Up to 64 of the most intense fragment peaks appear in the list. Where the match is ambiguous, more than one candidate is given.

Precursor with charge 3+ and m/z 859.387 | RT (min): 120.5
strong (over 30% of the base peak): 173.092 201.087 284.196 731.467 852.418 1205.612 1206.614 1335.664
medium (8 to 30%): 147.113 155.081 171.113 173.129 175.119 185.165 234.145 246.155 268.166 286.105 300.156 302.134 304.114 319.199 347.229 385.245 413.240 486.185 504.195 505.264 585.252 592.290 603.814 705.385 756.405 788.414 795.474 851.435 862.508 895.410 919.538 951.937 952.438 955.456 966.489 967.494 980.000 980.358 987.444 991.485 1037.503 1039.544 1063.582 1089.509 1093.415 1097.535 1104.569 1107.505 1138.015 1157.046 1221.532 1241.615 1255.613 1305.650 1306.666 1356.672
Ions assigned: 147.113 -> y(1) +K | 319.199 -> y(3) +TA | 505.264 -> y(5) +GE | 592.290 -> y(6) +S | 705.385 -> y(7) +L | 852.418 -> y(8) +M[+15.9949] | 951.937 -> y(18)^2+ | 987.444 -> y(19)^2+ +A | 1138.015 -> y(22)^2+ +SDV | 201.087 -> b(2) +AE | 302.134 -> b(3) +T | 504.195 -> b(5) +SD | 788.414 -> y(8)-CH4SO | 1107.505 -> y(10)-H2O | 955.456 -> y(19)-CH4SO^2+ | 486.185 -> b(5)-H2O | 585.252 -> b(6)-H2O | 173.092 -> a(2) | 284.196 -> internal AVL | 286.105 -> internal TSD-H2O | 304.114 -> internal TSD | 952.438 -> y(18)^2+ isotope
Hits: {"AETSDVANAVLDGADC[+57.0215]IM[+15.9949]LSGETAK with a sodium ion in place of a proton (+21.982 Da); the site is not settled": "40%"}

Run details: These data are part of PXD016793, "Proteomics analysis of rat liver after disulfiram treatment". Sampled organism(s): Rattus norvegicus. Liver homogenized in sodium deoxycholate buffer, reduced/alkylated (TCEP, chloroacetamide), trypsin digested, SDB-RPS StageTip cleanup; nanoLC C18 120 min gradient, Q Exactive HF-X DDA top20 HCD positive mode; MaxQuant LFQ. Recorded for this sample: strain: Sprague-Dawley; material: liver; treatment: none (standard diet alone); dose: 0 mg/kg body weight; medium: standard diet; time: 12 weeks. Proteolysis was carried out with trypsin. Frag. method: HCD.